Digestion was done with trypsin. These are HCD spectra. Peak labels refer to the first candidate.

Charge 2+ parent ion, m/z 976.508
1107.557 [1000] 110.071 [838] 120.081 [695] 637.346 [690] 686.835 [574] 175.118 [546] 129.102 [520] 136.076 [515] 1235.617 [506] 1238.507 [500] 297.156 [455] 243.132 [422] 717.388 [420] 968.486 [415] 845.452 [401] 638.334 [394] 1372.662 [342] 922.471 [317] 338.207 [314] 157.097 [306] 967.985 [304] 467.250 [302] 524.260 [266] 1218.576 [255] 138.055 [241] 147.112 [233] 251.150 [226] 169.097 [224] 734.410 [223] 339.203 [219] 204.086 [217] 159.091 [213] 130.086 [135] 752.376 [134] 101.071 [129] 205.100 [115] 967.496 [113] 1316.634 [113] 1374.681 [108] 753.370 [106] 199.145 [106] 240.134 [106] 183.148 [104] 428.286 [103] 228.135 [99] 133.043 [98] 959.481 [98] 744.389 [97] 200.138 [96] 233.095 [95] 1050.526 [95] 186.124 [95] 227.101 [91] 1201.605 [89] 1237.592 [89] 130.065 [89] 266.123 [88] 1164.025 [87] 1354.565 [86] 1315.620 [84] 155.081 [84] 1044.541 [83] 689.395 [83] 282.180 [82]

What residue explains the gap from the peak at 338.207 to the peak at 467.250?
The observed gap, 129.043, agrees with the residue mass of glutamate (E), 129.043.

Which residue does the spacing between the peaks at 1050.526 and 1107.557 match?
Gap of 57.031 observed, consistent with residue mass 57.021 for glycine (G).

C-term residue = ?
Arginine, symbol R.

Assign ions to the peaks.
y1+ +R at 175.12, y3+ +YW at 524.26, y4+ +I at 637.35, y5+ +D at 752.38, y7+ +GL at 922.47, y8+ +Q at 1050.53, y9+ +G at 1107.56, y10+ +Q at 1235.62, y11+ +H at 1372.66, y11++ at 686.84, b3+ +[Gln->pyro-Glu]-QLL at 338.21, b4+ +E at 467.25, b6+ +LH at 717.39, b7+ +Q at 845.45, y10-NH3+ at 1218.58, a6+ at 689.40, precursor-H2O++ at 967.50, precursor-NH3++ at 967.99, LE internal at 243.13, LH internal at 251.15, HQ internal at 266.12, Imm-Q at 101.07, Imm-H at 110.07, Imm-Y at 136.08, Imm-W at 159.09, precursor-NH3++ 13C at 968.49

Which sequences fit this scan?
[Gln->pyro-Glu]-QLLELHQGQGLDIYWR
Est. probability: 0.99